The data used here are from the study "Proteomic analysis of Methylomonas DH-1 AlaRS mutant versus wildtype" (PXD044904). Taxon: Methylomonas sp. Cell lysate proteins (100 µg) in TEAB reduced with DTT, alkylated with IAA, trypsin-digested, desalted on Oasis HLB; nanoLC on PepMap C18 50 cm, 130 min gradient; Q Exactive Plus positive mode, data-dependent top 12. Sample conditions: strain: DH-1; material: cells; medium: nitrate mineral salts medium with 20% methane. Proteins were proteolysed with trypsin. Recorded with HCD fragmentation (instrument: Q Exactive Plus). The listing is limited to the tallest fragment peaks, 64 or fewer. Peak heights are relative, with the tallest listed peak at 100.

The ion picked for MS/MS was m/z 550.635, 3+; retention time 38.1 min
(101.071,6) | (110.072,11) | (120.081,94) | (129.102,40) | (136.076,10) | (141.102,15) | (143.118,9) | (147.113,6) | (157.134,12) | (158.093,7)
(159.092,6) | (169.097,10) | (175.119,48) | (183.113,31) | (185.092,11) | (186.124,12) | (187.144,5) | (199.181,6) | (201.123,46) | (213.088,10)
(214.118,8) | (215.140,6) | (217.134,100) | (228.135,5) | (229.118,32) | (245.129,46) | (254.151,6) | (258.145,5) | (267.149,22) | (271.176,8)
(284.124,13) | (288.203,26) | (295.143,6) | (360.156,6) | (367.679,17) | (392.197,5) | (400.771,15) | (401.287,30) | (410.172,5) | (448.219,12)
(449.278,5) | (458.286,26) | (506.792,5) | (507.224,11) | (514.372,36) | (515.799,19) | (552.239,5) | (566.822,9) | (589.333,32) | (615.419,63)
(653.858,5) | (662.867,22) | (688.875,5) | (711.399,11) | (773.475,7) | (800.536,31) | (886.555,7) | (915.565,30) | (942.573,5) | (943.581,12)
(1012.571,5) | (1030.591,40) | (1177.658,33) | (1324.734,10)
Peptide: IDPFFDDK[+57.0215]TLILR, 0.90
Modified residues: carbamidomethylation on K8 | Formula: C77H120N18O22 | Matched intensity: 76% | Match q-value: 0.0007 | Measured neutral mass: 1648.883 Da | Order taken from the database: I1-D2
Fragment ions: 217.134 -> PF-CO internal, 120.081 -> imm(F), 615.419 -> y5, 175.119 -> y1, 201.123 -> a2, 245.129 -> PF internal, 1030.591 -> y8, 514.372 -> y4, 1177.658 -> y9, 589.333 -> y9++, 229.118 -> b2, 800.536 -> y6, 915.565 -> y7, 401.287 -> y3, 288.203 -> y2, 458.286 -> y7++, 662.867 -> y10++, 267.149 -> FF-CO internal, 515.799 -> y8++, 400.771 -> y6++, 507.224 -> DPFF internal, 711.399 -> y11++, 185.092 -> DP-CO internal, 1324.734 -> y10, 213.088 -> DP internal, 271.176 -> y2-NH3, 158.093 -> y1-NH3, 360.156 -> DPF internal, 215.140 -> TL internal, 295.143 -> FF internal, 187.144 -> TL-CO internal, 410.172 -> FFD internal, 449.278 -> y7-H2O++, 653.858 -> y10-H2O++, 1012.571 -> y8-H2O, 392.197 -> PFF internal, 506.792 -> y8-H2O++